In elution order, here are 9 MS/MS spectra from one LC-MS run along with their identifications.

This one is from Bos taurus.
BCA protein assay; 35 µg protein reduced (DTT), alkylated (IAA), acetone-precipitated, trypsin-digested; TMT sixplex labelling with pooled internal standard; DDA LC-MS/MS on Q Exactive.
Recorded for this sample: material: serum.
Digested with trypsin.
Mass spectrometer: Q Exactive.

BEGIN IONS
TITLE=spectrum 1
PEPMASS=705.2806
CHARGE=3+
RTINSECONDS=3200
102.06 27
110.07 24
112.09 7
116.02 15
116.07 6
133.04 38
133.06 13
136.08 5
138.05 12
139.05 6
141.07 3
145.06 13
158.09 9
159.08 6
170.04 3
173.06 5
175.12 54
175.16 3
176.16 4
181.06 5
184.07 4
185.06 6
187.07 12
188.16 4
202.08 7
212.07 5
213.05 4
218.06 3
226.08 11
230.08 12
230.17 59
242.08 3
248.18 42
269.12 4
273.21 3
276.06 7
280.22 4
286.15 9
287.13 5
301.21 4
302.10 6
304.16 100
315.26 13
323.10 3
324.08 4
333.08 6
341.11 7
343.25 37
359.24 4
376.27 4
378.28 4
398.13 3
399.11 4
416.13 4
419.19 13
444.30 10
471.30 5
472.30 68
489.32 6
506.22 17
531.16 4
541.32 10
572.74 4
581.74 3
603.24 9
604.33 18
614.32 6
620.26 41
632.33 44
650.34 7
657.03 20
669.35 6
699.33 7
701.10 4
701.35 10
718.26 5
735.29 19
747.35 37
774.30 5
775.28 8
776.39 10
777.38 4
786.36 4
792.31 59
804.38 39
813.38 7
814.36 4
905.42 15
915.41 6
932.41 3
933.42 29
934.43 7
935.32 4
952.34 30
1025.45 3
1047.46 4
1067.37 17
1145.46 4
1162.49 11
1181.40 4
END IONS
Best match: [+229.1629]-LEC[+57.0215]N[+0.9840]GENDC[+57.0215]GDNSDER
Match probability: 0.99
Modified residues: a TMT 6/10/11-plex tag on the N-terminus, carbamidomethylation on C3, deamidation on N4 and carbamidomethylation on C9
Mass error: +1.7 ppm
Protein match: Complement component C6 (C6, Q29RU4)
Taxon: Bos taurus
Observed mass: 2112.820 Da
Stretches of unproven order: none
Assigned peaks:
304.16: y2
472.30: b2
792.31: y7
230.17: whole tag
175.12: y1
632.33: b3
620.26: y5
804.38: b5
133.04: imm(C(cam))
343.25: b1
747.35: b4
952.34: y8
933.42: b6
102.06: imm(E)
735.29: y6
604.33: a3
1067.37: y9
506.22: y4
905.42: a6
315.26: a1
145.06: N[+0.9840]G-CO internal
419.19: y3
230.08: ND internal
187.07: GE internal
1162.49: b8
444.30: a2
603.24: y5-NH3
286.15: y2-H2O
158.09: y1-NH3
775.28: y7-NH3
202.08: NS internal
276.06: C[+57.0215]N[+0.9840] internal
112.09: imm(R-NH3)
159.08: GE-CO internal
333.08: C[+57.0215]N[+0.9840]G internal
302.10: N[+0.9840]GE internal
915.41: b6-H2O
614.32: b3-H2O
774.30: y7-H2O
718.26: y6-NH3
287.13: y2-NH3
173.06: N[+0.9840]G internal
1047.46: b7
935.32: y8-NH3
184.07: NS-H2O internal
786.36: b5-H2O
1145.46: b8-NH3
218.06: C[+57.0215]G internal

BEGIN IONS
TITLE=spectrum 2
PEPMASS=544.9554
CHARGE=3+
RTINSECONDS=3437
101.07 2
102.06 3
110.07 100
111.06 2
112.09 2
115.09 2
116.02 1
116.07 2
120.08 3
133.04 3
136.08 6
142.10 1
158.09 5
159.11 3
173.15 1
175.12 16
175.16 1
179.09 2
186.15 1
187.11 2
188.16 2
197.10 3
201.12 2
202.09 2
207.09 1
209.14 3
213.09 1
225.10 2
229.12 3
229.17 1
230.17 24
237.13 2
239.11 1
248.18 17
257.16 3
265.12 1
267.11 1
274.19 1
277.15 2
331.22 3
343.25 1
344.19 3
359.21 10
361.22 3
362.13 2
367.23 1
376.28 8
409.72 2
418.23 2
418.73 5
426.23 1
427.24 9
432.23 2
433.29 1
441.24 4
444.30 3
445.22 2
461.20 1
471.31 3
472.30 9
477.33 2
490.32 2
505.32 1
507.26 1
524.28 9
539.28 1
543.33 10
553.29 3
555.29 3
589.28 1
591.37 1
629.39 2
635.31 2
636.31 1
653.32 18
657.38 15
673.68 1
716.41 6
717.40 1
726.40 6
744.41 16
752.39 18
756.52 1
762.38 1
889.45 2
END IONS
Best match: [+229.1629]-EIANSHVEYSVR
Match probability: 0.99
Modified residues: a TMT 6/10/11-plex tag on the N-terminus
Mass error: -1.6 ppm
Protein match: Haptoglobin (HP, Q2TBU0)
Taxon: Bos taurus
Observed mass: 1631.844 Da
Stretches of unproven order: none
Assigned peaks:
110.07: imm(H)
230.17: whole tag
752.39: y6
653.32: y5
175.12: y1
744.41: b5
657.38: b4
543.33: b3
359.21: b1
472.30: b2
524.28: y4
136.08: imm(Y)
726.40: b5-H2O
716.41: a5
158.09: y1-NH3
441.24: b6(2+)
209.14: HV-CO internal
229.12: VE internal
197.10: SH-CO internal
102.06: imm(E)
159.11: SV-CO internal
555.29: b8(2+)
331.22: a1
444.30: a2
361.22: y3
257.16: y2-NH3
344.19: y3-NH3
225.10: SH internal
112.09: imm(R-NH3)
889.45: y7
187.11: SV internal
635.31: y5-H2O
629.39: a4
432.23: b6-H2O(2+)
201.12: VE-CO internal
237.13: HV internal
507.26: y4-NH3
207.09: SH-H2O internal
274.19: y2
539.28: prec-NH3(3+)

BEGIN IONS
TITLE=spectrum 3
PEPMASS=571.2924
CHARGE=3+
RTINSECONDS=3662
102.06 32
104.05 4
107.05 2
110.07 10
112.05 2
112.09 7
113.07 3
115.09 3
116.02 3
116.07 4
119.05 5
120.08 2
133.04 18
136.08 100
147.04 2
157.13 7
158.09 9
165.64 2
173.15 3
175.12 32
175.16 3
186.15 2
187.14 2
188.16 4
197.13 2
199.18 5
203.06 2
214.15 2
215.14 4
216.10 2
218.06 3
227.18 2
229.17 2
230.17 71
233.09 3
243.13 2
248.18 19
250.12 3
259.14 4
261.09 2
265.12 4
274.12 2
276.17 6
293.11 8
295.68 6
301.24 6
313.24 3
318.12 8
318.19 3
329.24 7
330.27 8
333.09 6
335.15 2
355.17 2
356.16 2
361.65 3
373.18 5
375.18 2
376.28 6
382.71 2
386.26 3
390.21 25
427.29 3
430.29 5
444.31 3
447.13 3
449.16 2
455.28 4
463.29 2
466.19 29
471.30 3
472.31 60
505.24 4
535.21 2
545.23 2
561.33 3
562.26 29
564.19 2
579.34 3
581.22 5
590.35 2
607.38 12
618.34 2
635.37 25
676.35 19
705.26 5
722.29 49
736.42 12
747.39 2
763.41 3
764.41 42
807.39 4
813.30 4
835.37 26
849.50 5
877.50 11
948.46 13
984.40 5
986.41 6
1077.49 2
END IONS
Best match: K[+229.1629]NYELLC[+57.0215]GDNTR
Match probability: 0.85
Competing matches: [+229.1629]-KNYELLC[+57.0215]GDNTR [0.10]
Too few site-determining ions to place the modification firmly.
Modified residues: a TMT 6/10/11-plex tag on K1 and carbamidomethylation on C7
Mass error: -0.5 ppm
Protein match: Serotransferrin (TF, Q29443)
Taxon: Bos taurus
Observed mass: 1710.855 Da
Stretches of unproven order: K1-N2
Assigned peaks (top candidate):
136.08: imm(Y)
230.17: whole tag
472.31: b2
722.29: y6
764.41: b4
175.12: y1
102.06: imm(E)
562.26: y5
835.37: y7
635.37: b3
390.21: y3
133.04: imm(C(cam))
948.46: y8
607.38: a3
736.42: a4
877.50: b5
158.09: y1-NH3
330.27: a1
293.11: YE internal
112.09: imm(R-NH3)
333.09: C[+57.0215]GD internal
276.17: y2
373.18: y3-NH3
705.26: y6-NH3
849.50: a5
199.18: LL-CO internal
455.28: b2-NH3
505.24: y4
259.14: y2-NH3
215.14: EL-CO internal
265.12: YE-CO internal
447.13: C[+57.0215]GDN internal
361.65: y6(2+)
218.06: C[+57.0215]G internal
444.31: a2
318.19: b3(2+)
274.12: LC[+57.0215] internal
382.71: b4(2+)
618.34: b3-NH3
216.10: NT internal
747.39: b4-NH3
243.13: EL internal
1077.49: y9
545.23: y5-NH3
227.18: LL internal

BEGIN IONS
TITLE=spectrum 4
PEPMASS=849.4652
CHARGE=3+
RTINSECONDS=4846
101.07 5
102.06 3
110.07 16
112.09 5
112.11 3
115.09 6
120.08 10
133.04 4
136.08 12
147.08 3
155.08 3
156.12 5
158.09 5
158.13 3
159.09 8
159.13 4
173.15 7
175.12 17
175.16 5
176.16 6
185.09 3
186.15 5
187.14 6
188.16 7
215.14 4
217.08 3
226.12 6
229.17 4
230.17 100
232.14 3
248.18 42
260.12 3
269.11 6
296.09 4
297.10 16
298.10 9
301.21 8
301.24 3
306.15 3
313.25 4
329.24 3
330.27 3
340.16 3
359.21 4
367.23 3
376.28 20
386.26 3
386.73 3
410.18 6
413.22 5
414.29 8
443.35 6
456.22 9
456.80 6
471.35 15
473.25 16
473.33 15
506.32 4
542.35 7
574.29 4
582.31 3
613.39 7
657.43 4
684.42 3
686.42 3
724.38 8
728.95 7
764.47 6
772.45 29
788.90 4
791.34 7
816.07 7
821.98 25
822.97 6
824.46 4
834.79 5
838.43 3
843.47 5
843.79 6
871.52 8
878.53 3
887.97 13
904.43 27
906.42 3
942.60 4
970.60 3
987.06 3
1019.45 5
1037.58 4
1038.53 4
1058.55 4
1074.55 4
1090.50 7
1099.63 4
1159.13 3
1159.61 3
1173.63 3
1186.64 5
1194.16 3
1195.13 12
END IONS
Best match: K[+229.1629]IWDVVEK[+229.1629]ADIGC[+57.0215]TPGSGR
Match probability: 0.85
Competing matches: [+229.1629]-KIWDVVEK[+229.1629]ADIGC[+57.0215]TPGSGR [0.15]
Too few site-determining ions to place the modification firmly.
Modified residues: a TMT 6/10/11-plex tag on K1, a TMT 6/10/11-plex tag on K8 and carbamidomethylation on C13
Mass error: +0.4 ppm
Protein match: Complement C3 (C3, Q2UVX4)
Taxon: Bos taurus
Observed mass: 2545.374 Da
Stretches of unproven order: K1-I2, G12-C13, P15-S17
Assigned peaks (top candidate):
230.17: whole tag
772.45: b4
904.43: y9
821.98: b10(2+)
175.12: y1
473.25: y5
471.35: b2
887.97: y15(2+)
456.22: y5-NH3
724.38: y12(2+)
871.52: b5
159.09: imm(W)
791.34: y8
1090.50: y11
728.95: b8(2+)
443.35: a2
764.47: b9(2+)
843.79: prec-NH3(3+)
1019.45: y10
158.09: y1-NH3
1186.64: b18(2+)
843.47: prec-H2O(3+)
112.09: imm(R-NH3)
1038.53: y17(2+)
788.90: y13(2+)
1037.58: b14(2+)
942.60: a6
1099.63: b7
574.29: y6
657.43: b3
133.04: imm(C(cam))
970.60: b6
878.53: b11(2+)
232.14: y2
330.27: a1
987.06: b13(2+)
102.06: imm(E)
386.73: b4(2+)
838.43: y14(2+)

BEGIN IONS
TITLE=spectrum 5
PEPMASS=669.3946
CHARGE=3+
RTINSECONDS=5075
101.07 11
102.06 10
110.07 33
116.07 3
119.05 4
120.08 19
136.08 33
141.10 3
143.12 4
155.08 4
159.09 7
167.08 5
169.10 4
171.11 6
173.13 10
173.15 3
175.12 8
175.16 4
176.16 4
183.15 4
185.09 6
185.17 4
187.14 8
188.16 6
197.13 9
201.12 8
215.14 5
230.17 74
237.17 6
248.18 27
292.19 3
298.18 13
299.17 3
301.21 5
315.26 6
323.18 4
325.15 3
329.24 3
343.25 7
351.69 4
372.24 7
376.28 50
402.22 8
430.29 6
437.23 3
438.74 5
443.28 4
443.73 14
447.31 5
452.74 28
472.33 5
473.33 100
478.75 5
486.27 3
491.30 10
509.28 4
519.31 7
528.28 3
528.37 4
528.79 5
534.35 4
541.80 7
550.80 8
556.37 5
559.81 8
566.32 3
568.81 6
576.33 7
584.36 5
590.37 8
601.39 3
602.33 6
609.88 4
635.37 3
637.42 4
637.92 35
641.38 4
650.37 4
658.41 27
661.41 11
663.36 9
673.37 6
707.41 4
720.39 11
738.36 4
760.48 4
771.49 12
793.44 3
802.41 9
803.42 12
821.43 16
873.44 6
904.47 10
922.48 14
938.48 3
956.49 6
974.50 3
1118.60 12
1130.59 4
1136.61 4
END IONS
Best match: [+229.1629]-VTGDAEATVGLVAVDK[+229.1629] isolated at M+3
Match probability: 0.90
Modified residues: a TMT 6/10/11-plex tag on the N-terminus and a TMT 6/10/11-plex tag on K16
Protein match: Complement C3 (LOC528040, E1B805)
Taxon: Bos taurus
Observed mass: 2005.162 Da (M+3 peak)
Stretches of unproven order: G3-D4, V9-G10
Assigned peaks:
230.17: whole tag
376.28: y1
803.42: b6 iso1
661.41: y4
102.06: imm(E)
491.30: y2
802.41: b6
590.37: y3
430.29: b2
602.33: b4
956.49: b8-H2O
873.44: b7
673.37: b5
760.48: y5
1130.59: b10
974.50: b8
329.24: b1

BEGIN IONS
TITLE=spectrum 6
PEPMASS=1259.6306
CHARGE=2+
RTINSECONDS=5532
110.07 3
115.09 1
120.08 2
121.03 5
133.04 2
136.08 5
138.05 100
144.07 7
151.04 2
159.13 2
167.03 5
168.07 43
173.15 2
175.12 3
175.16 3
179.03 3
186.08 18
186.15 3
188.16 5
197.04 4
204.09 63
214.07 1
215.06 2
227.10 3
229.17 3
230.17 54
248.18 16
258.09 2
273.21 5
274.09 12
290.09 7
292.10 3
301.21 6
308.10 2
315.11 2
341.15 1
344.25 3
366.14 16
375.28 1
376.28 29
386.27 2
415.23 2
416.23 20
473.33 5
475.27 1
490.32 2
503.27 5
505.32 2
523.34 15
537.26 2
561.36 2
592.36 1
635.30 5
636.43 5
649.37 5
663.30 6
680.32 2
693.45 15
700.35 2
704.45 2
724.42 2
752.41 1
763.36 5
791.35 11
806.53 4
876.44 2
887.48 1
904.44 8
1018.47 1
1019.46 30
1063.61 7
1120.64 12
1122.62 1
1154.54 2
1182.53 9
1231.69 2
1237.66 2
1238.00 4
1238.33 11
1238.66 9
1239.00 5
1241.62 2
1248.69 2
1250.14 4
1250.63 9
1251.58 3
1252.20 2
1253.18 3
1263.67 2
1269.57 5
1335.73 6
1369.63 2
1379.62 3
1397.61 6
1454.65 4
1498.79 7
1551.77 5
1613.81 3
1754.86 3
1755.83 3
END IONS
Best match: [+229.1629]-ADSC[+57.0215]QLDYSQGPC[+57.0215]LGLFK[+229.1629] isolated at M+1
Match probability: 0.99
Modified residues: a TMT 6/10/11-plex tag on the N-terminus, carbamidomethylation on C4, carbamidomethylation on C13 and a TMT 6/10/11-plex tag on K18
Observed mass: 2517.247 Da (M+1 peak)
Stretches of unproven order: P12-C13
Assigned peaks:
230.17: whole tag
1019.46: b7
376.28: y1
416.23: b2
693.45: y4
523.34: y2
1120.64: y8
791.35: b5
1250.63: prec-NH3(2+)
1182.53: b8
904.44: b6
1063.61: y7
1498.79: y11
301.21: b1
1335.73: y10
663.30: b4
1397.61: b10
636.43: y3
273.21: a1
763.36: a5
1269.57: b9
503.27: b3
136.08: imm(Y)
635.30: a4
806.53: y5
1454.65: b11
1379.62: b10-H2O
1613.81: y12
876.44: a6
1248.69: y9
315.11: GPC[+57.0215] internal
1369.63: a10
120.08: imm(F)
133.04: imm(C(cam))
475.27: a3

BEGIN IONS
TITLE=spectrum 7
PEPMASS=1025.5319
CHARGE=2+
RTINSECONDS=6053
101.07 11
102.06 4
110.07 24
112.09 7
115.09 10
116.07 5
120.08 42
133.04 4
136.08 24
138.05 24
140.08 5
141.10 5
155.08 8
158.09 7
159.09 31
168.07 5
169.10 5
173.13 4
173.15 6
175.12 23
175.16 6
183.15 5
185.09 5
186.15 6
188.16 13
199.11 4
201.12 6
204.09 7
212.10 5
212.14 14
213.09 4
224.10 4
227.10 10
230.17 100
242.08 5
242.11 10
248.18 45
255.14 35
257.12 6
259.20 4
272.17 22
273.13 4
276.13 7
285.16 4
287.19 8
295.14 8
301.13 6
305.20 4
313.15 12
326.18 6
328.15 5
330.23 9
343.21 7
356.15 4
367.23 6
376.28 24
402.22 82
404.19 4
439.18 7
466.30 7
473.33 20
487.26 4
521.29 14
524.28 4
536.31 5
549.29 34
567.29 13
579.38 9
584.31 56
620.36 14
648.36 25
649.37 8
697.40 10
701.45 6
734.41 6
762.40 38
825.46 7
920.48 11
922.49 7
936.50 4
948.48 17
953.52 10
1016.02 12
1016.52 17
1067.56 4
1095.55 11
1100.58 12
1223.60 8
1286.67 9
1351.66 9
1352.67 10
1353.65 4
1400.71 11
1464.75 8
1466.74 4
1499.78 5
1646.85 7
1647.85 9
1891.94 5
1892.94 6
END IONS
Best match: [+229.1629]-GNYVTWFQQIPGSAPR
Match probability: 0.90
Modified residues: a TMT 6/10/11-plex tag on the N-terminus
Mass error: -6.9 ppm
Protein match: Ig lamda chain variable region (A0A6B9SDX6)
Taxon: Bos taurus
Observed mass: 2049.049 Da
Stretches of unproven order: N2-T5, G12-S13
Assigned peaks:
230.17: whole tag
584.31: y6
120.08: imm(F)
255.14: y2-NH3
159.09: imm(W)
136.08: imm(Y)
175.12: y1
272.17: y2
567.29: y6-NH3
313.15: PGSA internal
1100.58: y10
101.07: imm(Q)
242.11: PGS internal
953.52: y9
697.40: y7
1286.67: y11
287.19: b1
158.09: y1-NH3
825.46: y8
112.09: imm(R-NH3)
343.21: y3
536.31: a3
259.20: a1
487.26: y5
404.19: FQQ internal
936.50: y9-NH3
224.10: PGS-H2O internal

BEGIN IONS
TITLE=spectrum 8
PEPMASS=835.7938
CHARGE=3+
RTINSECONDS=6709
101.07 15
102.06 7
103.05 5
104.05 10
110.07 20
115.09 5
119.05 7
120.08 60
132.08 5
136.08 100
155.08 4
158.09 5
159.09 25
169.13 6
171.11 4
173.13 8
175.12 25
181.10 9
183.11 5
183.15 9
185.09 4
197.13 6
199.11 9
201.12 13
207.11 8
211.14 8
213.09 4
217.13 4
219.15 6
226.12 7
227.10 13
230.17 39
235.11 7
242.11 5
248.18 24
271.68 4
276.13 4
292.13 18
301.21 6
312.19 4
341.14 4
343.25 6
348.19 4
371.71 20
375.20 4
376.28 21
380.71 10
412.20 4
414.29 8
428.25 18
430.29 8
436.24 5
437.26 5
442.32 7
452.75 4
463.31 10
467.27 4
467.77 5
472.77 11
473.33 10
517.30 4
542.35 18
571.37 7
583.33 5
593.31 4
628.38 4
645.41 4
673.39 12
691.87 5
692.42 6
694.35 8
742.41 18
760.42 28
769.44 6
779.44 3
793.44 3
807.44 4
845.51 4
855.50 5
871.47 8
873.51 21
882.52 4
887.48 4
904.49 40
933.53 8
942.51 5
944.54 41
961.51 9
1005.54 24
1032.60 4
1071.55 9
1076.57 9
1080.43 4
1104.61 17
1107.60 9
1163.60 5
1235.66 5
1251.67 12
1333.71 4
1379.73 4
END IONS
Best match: [+229.1629]-ALQMSLAYQFVTP[+15.9949]LTSMTVR isolated at M+3
Match probability: 0.90
Modified residues: a TMT 6/10/11-plex tag on the N-terminus and oxidation on P13
Protein match: Inter-alpha-trypsin inhibitor heavy chain H1 (ITIH1, Q0VCM5)
Taxon: Bos taurus
Observed mass: 2504.360 Da (M+3 peak)
Stretches of unproven order: F10-P13, S16-V19
Assigned peaks:
136.08: imm(Y)
120.08: imm(F)
944.54: b7
230.17: whole tag
760.42: b5
175.12: y1
873.51: b6
742.41: b5-H2O
542.35: b3
101.07: imm(Q)
1251.67: prec(2+)
673.39: b4
104.05: imm(M)
1107.60: b8
414.29: b2
694.35: y6
301.21: b1
1235.66: b9
158.09: y1-NH3
855.50: b6-H2O
845.51: a6
807.44: y7
593.31: y5
348.19: LAY internal

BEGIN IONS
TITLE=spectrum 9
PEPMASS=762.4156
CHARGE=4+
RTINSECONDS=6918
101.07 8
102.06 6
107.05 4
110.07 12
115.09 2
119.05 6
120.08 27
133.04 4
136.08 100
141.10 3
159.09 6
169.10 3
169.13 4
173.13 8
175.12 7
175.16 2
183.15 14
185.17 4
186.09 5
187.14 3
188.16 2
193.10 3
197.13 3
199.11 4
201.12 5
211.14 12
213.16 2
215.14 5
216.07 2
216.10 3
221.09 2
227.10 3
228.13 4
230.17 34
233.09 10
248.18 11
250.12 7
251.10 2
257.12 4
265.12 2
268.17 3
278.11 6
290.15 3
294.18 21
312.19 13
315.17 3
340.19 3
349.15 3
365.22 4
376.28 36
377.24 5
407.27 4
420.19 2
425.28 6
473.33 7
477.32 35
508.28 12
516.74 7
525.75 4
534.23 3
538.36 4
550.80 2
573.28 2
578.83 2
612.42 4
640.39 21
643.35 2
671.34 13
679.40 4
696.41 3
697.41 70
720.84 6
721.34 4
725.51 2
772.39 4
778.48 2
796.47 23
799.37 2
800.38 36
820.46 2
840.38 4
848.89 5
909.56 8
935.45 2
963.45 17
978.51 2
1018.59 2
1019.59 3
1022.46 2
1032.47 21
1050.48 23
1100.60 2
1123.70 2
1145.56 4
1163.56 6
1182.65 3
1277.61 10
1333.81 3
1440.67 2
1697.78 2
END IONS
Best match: [+229.1629]-FMYEYSINYGQAP[+15.9949]LTLLVGYTK[+229.1629] isolated at M+1
Match probability: 0.90
Modified residues: a TMT 6/10/11-plex tag on the N-terminus, oxidation on P13 and a TMT 6/10/11-plex tag on K22
Observed mass: 3045.633 Da (M+1 peak)
Stretches of unproven order: G10-L14, T15-L16
Assigned peaks:
136.08: imm(Y)
697.41: y4
376.28: y1
800.38: b4
477.32: y2
230.17: whole tag
120.08: imm(F)
796.47: y5
1050.48: b6
640.39: y3
1032.47: b6-H2O
963.45: b5
671.34: b3
508.28: b2
1277.61: b8
233.09: YS-H2O internal
173.13: SI-CO internal
909.56: y6
101.07: imm(Q)
250.12: NY-CO internal
1163.56: b7
102.06: imm(E)
278.11: NY internal
201.12: SI internal
215.14: LT internal
377.24: b1
186.09: GQ internal
1145.56: b7-H2O
185.17: LV-CO internal
257.12: GQA internal
772.39: a4
228.13: IN internal
679.40: y4-H2O
349.15: YGQ internal
193.10: YG-CO internal
197.13: LT-H2O internal
187.14: LT-CO internal
315.17: SIN internal
643.35: a3
1123.70: y8
213.16: LV internal
221.09: YG internal
778.48: y5-H2O
935.45: a5
420.19: YGQA internal
1440.67: b9
251.10: YS internal
265.12: YT internal